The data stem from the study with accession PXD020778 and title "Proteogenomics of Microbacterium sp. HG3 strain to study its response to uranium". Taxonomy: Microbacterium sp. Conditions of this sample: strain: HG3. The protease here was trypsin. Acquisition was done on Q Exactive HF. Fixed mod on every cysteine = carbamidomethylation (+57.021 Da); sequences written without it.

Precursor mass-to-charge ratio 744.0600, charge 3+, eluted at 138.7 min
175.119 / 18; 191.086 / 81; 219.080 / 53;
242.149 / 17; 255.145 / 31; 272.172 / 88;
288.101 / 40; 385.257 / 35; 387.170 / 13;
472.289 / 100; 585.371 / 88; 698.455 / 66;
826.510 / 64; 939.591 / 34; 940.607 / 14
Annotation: y1 +R at 175.119 | y2 +P at 272.172 | y3 +L at 385.257 | y4 +S at 472.289 | y5 +L at 585.371 | y6 +L at 698.455 | y7 +Q at 826.510 | y8 +L at 939.591 | b2 +SM at 219.080 | y2-NH3 at 255.145 | b3-H2O at 288.101 | b4-H2O at 387.170 | a2 at 191.086 | internal LQ at 242.149
What it could be:
1. SMSVDEIDLETALQLLSLPR (confidence 90%)
PTMs: none | Formula: C96H164N24O34S | Matched intensity: 98% | Bond coverage: 9 of 19 | Order not shown by the fragments: S1-M2, S3-A12